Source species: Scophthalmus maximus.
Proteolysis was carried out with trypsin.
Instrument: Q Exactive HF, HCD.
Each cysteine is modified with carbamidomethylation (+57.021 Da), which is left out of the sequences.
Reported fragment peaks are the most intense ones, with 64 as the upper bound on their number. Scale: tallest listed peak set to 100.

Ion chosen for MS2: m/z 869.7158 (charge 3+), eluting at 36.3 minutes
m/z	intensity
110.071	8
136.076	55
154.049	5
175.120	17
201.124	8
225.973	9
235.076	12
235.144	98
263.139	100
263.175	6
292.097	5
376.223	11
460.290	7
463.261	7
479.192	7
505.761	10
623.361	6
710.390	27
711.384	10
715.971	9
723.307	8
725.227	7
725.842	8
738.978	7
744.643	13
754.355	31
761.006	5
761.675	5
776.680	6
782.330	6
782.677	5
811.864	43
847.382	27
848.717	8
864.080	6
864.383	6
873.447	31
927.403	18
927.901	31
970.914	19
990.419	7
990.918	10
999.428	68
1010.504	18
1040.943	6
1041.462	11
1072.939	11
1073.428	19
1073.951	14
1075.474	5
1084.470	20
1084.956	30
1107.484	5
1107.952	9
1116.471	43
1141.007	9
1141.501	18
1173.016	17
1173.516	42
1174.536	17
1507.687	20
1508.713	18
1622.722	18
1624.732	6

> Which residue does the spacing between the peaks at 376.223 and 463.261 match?
The residue mass of serine (S) is 87.032, which matches the gap of 87.038.

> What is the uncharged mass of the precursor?
The expression (m/z − 1.00728) × 3 evaluates to 2606.126 Da.

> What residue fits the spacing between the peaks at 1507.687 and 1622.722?
The residue mass of asparagine (N) with deamidation is 115.027, which matches the gap of 115.035.

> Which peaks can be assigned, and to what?
175.12 [y(1) +R] | 460.29 [y(4) +SVV] | 623.36 [y(5) +Y] | 710.39 [y(6) +S] | 873.45 [y(7) +Y] | 1010.50 [y(8) +H] | 505.76 [y(8)^2+] | 725.84 [y(12)^2+] | 1507.69 [y(13) +G] | 1622.72 [y(14) +N[Deamidated]] | 811.86 [y(14)^2+] | 847.38 [y(15)^2+ +A] | 927.40 [y(16)^2+ +C] | 970.91 [y(17)^2+ +S] | 999.43 [y(18)^2+ +G] | 1072.94 [y(19)^2+ +M[Oxidation]] | 1116.47 [y(20)^2+ +S] | 744.64 [y(20)^3+] | 1173.02 [y(21)^2+ +I] | 263.14 [b(2) +YV] | 376.22 [b(3) +I] | 463.26 [b(4) +S] | 754.36 [b(7) +M[Oxidation]GS] | 990.42 [y(18)-H2O^2+] | 990.92 [y(18)-NH3^2+] | 1040.94 [y(19)-CH4SO^2+] | 1084.47 [y(20)-CH4SO^2+] | 1107.95 [y(20)-NH3^2+] | 1141.01 [y(21)-CH4SO^2+] | 235.14 [a(2)] | 201.12 [int. IS] | 235.08 [int. SM[Oxidation]] | 292.10 [int. SM[Oxidation]G] | 110.07 [imm(H)] | 136.08 [imm(Y)] | 927.90 [y(16)^2+ isotope] | 1141.50 [y(21)-CH4SO^2+ isotope] | 1173.52 [y(21)^2+ isotope]

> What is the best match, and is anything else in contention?
YVISM[Oxidation]GSCAN[Deamidated]GGGYYHYSYSVVR
Chance of being right: 98%